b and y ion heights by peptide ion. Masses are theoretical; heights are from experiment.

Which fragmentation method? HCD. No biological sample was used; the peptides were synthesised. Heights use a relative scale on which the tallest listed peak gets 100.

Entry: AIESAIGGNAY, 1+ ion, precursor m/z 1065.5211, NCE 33
185.128 = 44 <b2>
253.118 = 6 <y2>
314.171 = 39 <b3>
367.161 = 5 <y3>
401.203 = 42 <b4>
472.240 = 100 <b5>
481.204 = 5 <y5>
585.324 = 18 <b6>
594.288 = 21 <y6>
642.346 = 8 <b7>
699.367 = 9 <b8>
813.410 = 6 <b9>
884.447 = 15 <b10>

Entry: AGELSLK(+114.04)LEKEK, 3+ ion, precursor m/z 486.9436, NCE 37
129.066 = 70 <b2>
147.113 = 34 <y1>
258.108 = 39 <b3>
276.155 = 37 <y2>
404.250 = 58 <y3>
444.761 = 26 <y6(2+)>
458.225 = 1 <b5>
501.303 = 32 <y7(2+)>
533.293 = 56 <y4>
544.819 = 67 <y8(2+)>
601.361 = 34 <y9(2+)>
646.377 = 100 <y5>
665.882 = 11 <y10(2+)>
694.393 = 17 <y11(2+)>
888.515 = 74 <y6>
1001.599 = 26 <y7>
1088.631 = 51 <y8>
1201.715 = 8 <y9>

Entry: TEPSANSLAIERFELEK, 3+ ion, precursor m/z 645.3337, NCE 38
147.113 = 64 <y1>
231.098 = 66 <b2>
276.155 = 29 <y2>
389.239 = 24 <y3>
567.811 = 10 <y9(2+)>
667.869 = 27 <y11(2+)>
724.891 = 12 <y12(2+)>
760.409 = 11 <y13(2+)>
803.925 = 41 <y14(2+)>
821.452 = 23 <y6>
852.452 = 9 <y15(2+)>
950.494 = 48 <y7>
1063.578 = 57 <y8>
1134.615 = 100 <y9>
1247.699 = 33 <y10>
1334.731 = 32 <y11>
1448.774 = 10 <y12>

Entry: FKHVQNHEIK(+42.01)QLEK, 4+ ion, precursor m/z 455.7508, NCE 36
147.113 = 65 <y1>
207.118 = 5 <b3(2+)>
276.155 = 22 <y2>
276.171 = 22 <b2>
297.824 = 1 <b7(3+)>
340.839 = 2 <b8(3+)>
344.205 = 2 <y5(2+)>
377.703 = 1 <b6(2+)>
389.239 = 38 <y3>
400.747 = 1 <y6(2+)>
413.230 = 18 <b3>
435.235 = 1 <b10(3+)>
446.233 = 45 <b7(2+)>
510.754 = 100 <b8(2+)>
512.298 = 9 <b4>
515.611 = 4 <y12(3+)>
517.298 = 20 <y4>
533.798 = 4 <y8(2+)>
567.296 = 43 <b9(2+)>
640.357 = 2 <b5>
652.349 = 45 <b10(2+)>
687.404 = 30 <y5>
704.383 = 5 <y11(2+)>
716.378 = 6 <b11(2+)>
754.399 = 8 <b6>
800.488 = 13 <y6>
891.458 = 12 <b7>
929.530 = 6 <y7>
1020.501 = 9 <b8>
1133.585 = 10 <b9>

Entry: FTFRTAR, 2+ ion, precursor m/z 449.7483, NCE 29
175.119 = 100 <y1>
246.156 = 8 <y2>
249.123 = 32 <b2>
252.156 = 3 <y4(2+)>
325.690 = 18 <y5(2+)>
347.204 = 31 <y3>
376.214 = 15 <y6(2+)>
552.293 = 11 <b4>
650.373 = 7 <y5>
653.341 = 11 <b5>
724.378 = 35 <b6>
751.421 = 3 <y6>

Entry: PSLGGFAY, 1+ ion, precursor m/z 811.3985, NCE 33
182.081 = 17 <y1>
185.092 = 43 <b2>
253.118 = 37 <y2>
298.176 = 48 <b3>
355.198 = 32 <b4>
400.187 = 15 <y3>
412.219 = 62 <b5>
559.287 = 100 <b6>
630.325 = 82 <b7>